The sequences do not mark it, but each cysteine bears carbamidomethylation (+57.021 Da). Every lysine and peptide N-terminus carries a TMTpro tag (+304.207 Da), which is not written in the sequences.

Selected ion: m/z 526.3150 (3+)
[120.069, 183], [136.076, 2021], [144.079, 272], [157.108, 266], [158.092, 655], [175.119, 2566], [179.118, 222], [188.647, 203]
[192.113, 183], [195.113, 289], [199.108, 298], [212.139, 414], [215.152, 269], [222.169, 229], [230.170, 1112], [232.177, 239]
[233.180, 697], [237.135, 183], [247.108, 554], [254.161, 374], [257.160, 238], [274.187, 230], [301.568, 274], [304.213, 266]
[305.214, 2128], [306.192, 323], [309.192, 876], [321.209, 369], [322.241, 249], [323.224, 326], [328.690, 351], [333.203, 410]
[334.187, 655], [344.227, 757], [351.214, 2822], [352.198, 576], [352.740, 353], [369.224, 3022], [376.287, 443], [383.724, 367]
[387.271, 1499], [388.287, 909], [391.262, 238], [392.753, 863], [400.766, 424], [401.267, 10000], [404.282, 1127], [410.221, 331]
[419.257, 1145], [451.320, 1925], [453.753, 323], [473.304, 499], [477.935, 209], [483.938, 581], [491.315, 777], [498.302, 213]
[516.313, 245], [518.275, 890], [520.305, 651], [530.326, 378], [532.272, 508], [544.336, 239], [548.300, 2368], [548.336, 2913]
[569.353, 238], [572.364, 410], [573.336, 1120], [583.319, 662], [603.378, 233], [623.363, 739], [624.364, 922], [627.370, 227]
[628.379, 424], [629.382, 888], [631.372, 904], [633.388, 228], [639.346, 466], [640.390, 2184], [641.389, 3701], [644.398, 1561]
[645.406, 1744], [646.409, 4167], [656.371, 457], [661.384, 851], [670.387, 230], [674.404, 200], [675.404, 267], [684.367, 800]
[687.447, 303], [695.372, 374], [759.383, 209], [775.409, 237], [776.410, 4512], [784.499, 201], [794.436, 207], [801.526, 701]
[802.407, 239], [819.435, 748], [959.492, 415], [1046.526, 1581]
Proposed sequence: NEIDPPRK
ID confidence: almost certain, 99%
Mods: only the fixed ones
Formula: C57[13C]14H119N15[15N]4O20
Bonds covered: 7 of 7
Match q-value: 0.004
Measured neutral mass: 1575.923 Da
Order not fixed by the main ion series: none
Assignments:
  304.213 y2++
  305.214 cleaved tag
  306.192 y5+++
  344.227 y3-NH3++
  351.214 PPR internal
  352.740 y3++
  391.262 a1
  392.753 y4-NH3++
  401.267 y4++
  419.257 b1
  451.320 y1
  548.300 b2
  633.388 a3
  661.384 b3
  687.447 y3-NH3
  759.383 b4-NH3
  776.410 b4
  784.499 y4-NH3
  801.526 y4

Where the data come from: The material is from Rattus norvegicus. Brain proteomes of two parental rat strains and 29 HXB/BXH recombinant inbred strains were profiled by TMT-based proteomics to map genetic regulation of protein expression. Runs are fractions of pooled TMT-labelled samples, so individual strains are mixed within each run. Conditions of this sample: material: whole brain. Protein cleavage by trypsin. Fragmentation: HCD; instrument: Orbitrap Fusion.